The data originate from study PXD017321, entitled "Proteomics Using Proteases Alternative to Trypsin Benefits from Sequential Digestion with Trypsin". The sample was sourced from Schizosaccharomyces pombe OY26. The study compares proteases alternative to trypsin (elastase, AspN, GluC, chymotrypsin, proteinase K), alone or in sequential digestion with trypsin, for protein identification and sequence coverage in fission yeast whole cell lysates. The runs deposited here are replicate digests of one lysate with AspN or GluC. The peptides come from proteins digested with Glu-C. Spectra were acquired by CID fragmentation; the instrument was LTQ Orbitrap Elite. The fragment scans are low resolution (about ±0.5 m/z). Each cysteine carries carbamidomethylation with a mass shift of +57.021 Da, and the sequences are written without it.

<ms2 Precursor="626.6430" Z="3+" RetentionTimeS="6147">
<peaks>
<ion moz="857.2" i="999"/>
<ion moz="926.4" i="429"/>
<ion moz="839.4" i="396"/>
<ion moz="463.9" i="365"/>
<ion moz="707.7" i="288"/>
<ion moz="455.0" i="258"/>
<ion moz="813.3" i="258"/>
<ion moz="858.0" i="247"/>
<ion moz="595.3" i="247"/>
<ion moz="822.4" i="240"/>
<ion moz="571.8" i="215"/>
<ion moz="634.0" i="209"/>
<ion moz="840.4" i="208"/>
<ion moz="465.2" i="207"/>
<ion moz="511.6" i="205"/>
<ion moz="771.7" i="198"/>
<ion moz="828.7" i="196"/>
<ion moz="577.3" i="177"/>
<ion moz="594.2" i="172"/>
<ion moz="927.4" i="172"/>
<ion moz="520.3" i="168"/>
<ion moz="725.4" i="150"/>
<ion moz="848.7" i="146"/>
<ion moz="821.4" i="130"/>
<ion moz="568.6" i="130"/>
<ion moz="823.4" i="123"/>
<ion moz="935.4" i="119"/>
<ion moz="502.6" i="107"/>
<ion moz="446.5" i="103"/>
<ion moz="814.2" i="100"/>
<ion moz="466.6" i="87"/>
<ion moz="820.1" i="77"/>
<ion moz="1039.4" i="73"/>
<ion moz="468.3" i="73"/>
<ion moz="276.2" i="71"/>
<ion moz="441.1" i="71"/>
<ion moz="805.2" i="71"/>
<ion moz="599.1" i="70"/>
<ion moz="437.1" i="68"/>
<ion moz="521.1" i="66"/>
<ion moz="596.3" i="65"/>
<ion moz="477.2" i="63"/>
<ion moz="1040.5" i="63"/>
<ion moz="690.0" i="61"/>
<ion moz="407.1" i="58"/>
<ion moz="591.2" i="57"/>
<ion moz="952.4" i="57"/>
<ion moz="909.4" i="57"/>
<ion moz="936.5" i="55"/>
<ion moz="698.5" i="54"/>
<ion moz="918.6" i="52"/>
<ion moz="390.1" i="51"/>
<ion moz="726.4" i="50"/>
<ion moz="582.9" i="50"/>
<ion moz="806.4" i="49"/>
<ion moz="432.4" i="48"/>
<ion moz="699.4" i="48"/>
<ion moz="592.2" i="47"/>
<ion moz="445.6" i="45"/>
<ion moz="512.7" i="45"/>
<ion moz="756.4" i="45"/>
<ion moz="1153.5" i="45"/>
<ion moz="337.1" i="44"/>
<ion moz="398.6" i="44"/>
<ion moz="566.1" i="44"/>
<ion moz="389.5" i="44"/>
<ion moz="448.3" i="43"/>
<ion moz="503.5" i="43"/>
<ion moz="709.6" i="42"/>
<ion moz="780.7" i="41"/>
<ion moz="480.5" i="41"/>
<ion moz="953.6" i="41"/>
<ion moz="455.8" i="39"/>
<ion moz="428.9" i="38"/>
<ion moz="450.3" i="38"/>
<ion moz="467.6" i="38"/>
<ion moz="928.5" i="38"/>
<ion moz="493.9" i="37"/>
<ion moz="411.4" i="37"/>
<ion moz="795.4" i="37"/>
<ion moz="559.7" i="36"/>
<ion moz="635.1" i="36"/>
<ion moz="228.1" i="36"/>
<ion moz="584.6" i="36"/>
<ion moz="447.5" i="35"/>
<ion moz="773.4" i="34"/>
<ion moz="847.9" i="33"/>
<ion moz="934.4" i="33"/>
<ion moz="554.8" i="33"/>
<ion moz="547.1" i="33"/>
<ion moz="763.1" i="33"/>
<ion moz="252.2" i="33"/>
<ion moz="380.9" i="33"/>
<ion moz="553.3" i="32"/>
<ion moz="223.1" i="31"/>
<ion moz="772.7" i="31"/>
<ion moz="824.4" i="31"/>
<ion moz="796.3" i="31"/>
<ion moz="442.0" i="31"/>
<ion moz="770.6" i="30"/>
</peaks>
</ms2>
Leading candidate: NHDSSTNGLINLFKNGF
Estimated confidence: confident
Modifications: none
Chemical formula: C82H124N24O27
Calculated mass: 1876.9068 Da
Explained intensity: 61%
Cleavages seen: 10 of 16
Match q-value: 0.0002
Protein match: Glucose-6-phosphate isomerase (pgi1, P78917)
Species: Schizosaccharomyces pombe
Order not shown by the fragments: N1-H2, D3-G8
Peak labels: 223.1 is y2 | 337.1 is y3 | 465.2 is y4 | 725.4 is y6 | 839.4 is y7 | 952.4 is y8 | 252.2 is b2 | 813.3 is b8 | 407.1 is b8++ | 926.4 is b9 | 463.9 is b9++ | 1039.4 is b10 | 520.3 is b10++ | 1153.5 is b11 | 577.3 is b11++ | 634.0 is b12++ | 707.7 is b13++ | 771.7 is b14++ | 828.7 is b15++ | 857.2 is b16++ | 571.8 is b16+++ | 594.2 is y5-H2O | 595.3 is y5-NH3 | 821.4 is y7-H2O | 822.4 is y7-NH3 | 437.1 is b4-NH3 | 596.3 is y5-NH3 iso1 | 726.4 is y6 iso1 | 814.2 is b8 iso1 | 823.4 is y7-NH3 iso1 | 840.4 is y7 iso1 | 927.4 is b9 iso1 | 953.6 is y8 iso1